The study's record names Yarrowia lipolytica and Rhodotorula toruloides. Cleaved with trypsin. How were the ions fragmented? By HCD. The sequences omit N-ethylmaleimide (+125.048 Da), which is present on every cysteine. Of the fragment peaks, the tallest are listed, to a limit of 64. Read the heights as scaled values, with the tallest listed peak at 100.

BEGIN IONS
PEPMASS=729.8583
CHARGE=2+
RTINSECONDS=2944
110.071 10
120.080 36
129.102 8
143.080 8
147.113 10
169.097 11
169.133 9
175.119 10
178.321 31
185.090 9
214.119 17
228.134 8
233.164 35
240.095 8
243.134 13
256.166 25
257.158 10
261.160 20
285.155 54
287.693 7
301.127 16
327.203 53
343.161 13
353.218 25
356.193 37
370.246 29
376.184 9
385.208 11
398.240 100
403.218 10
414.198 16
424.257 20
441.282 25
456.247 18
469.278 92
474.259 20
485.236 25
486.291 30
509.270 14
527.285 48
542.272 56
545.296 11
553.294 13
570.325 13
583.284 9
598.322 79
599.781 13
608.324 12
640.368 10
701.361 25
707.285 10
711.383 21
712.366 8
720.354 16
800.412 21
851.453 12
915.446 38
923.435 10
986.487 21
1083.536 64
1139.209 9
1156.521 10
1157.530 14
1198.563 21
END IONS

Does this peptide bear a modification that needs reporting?
No, none.

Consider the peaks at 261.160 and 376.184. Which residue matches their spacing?
Taking the difference yields 115.024, in agreement with aspartate (D), residue mass 115.027.

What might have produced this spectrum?
* FLDPADGQEPIEK, confident, 99%

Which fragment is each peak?
y10	1083.536
y10^2	542.272
y8	915.446
immonium F	120.080
a2	233.164
y4	486.291
y9-17^2	485.236
y7	800.412
y11	1198.563
y9	986.487
b2	261.160
y11^2	599.781
y1	147.113
b3	376.184
y1-18	129.102

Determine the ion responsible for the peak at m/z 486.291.
The identity of the m/z 486.291 peak is y4: the last 4 residues (PIEK), charge 1+.

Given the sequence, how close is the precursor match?
The theoretical m/z is 729.8592, which gives an error of -1.2 ppm.

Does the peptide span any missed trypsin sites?
It has none.